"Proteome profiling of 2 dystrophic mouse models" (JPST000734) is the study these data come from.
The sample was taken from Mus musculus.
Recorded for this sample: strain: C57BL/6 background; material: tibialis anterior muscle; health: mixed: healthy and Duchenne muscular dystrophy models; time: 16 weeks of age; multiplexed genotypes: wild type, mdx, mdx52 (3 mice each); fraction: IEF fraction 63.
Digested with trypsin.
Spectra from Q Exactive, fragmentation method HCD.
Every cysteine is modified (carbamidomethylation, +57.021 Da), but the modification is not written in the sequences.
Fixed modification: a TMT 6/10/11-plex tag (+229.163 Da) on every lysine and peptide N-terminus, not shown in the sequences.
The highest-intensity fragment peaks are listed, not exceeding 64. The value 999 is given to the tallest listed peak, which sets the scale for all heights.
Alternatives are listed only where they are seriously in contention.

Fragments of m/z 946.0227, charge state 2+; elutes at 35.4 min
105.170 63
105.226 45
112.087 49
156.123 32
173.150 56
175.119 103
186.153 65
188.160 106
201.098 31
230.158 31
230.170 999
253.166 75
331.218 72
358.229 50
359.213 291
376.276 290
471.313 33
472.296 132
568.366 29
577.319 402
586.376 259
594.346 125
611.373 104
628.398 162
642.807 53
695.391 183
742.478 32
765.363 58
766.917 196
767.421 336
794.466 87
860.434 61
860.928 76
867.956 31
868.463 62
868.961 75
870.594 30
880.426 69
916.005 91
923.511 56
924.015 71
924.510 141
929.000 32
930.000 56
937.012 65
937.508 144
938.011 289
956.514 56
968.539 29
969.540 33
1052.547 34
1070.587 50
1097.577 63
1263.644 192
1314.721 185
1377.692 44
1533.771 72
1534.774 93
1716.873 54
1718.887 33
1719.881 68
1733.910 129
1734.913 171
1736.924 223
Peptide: ELRPNEEVTW(+31.99)K, highly likely
Precursor error: +2.9 ppm
Intensity explained: 58%
Protein match: NADH dehydrogenase [ubiquinone] 1 beta subcomplex subunit 1 (Ndufb1, P0DN34)
Protein positions: 47-57
Organism: Mus musculus
Neutral mass: 1890.031 Da
Stretches of unproven order: P4-N5
Peak identities: 112.09 (immonium R-NH3), 230.17 (tag ion), 331.22 (a1), 359.21 (b1), 376.28 (y1), 472.30 (b2), 577.32 (y2-NH3), 594.35 (y2), 611.37 (b3-NH3), 628.40 (b3), 695.39 (y3), 766.92 (y10++), 767.42 (y10++ isotope), 794.47 (y4), 923.51 (y5), 937.01 (prec-H2O++), 937.51 (prec-NH3++), 938.01 (prec-NH3++ isotope), 968.54 (b6), 969.54 (b6 isotope), 1052.55 (y6), 1097.58 (b7), 1263.64 (y8)